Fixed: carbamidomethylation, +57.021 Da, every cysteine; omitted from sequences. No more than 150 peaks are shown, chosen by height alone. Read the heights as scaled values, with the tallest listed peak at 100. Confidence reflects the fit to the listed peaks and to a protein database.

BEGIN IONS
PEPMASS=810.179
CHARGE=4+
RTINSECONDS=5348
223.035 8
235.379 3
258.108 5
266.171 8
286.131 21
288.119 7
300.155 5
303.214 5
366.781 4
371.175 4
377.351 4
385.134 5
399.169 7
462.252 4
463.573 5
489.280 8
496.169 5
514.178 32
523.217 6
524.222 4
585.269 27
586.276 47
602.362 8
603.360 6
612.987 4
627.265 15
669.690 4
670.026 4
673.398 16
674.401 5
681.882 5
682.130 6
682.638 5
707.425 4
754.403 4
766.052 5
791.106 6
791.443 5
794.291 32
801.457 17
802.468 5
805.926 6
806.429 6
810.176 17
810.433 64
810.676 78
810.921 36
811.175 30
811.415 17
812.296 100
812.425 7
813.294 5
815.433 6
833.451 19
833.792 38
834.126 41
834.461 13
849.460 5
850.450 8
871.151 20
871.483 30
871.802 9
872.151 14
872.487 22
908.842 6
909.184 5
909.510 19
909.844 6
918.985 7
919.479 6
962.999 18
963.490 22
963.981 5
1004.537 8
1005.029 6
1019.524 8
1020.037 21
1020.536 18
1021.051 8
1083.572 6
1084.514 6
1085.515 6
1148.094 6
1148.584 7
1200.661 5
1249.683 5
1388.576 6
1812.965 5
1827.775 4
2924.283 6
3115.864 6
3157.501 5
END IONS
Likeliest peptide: [-17.0265]-QDTGELLGAHIIGIHASDLIQEAAQAIADRK
Confidence in the match: 0.99
Alternatives: none found
Mods: cyclisation to pyroglutamate on the N-terminus; Matched intensity: 49%; Taxon: Synechocystis sp.; Measured neutral mass: 3236.687 Da; Residues the ladder does not order: Q1-D2, T3-G4, G8-I12, G13-I14, A16-L19, A28-D29, R30-K31
Peak annotations: 288.119 int TGE, 300.155 int GEL, 303.214 y2, 385.134 b4, 489.280 y4, 496.169 b5-H2O, 514.178 b5, 602.362 y5, 603.360 y5 iso1, 612.987 y17+++, 627.265 b6, 669.690 y19+++, 670.026 y19+++ iso1, 673.398 y6, 674.401 y6 iso1, 801.457 y7, 805.926 precursor-NH3++++, 810.176 precursor++++, 810.433 precursor++++ iso1, 810.676 precursor++++ iso2, 810.921 precursor++++ iso3, 833.451 y24+++, 833.792 y24+++ iso1, 834.126 y24+++ iso2, 834.461 y24+++ iso3, 850.450 y16++, 871.151 y25+++, 871.483 y25+++ iso1, 908.842 y26+++, 909.184 y26+++ iso1, 918.985 y17++, 919.479 y17++ iso1, 962.999 b19++, 1004.537 y29+++, 1019.524 b20++, 1083.572 b21++, 1148.094 b22++, 1249.683 y24++

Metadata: Taxonomy: Synechocystis sp. PCC 6803 substr. GT-S. Conditions of this sample: treatment: BS3 chemical cross-linking. Cleavage enzyme: trypsin. Analysis was carried out on Q Exactive HF.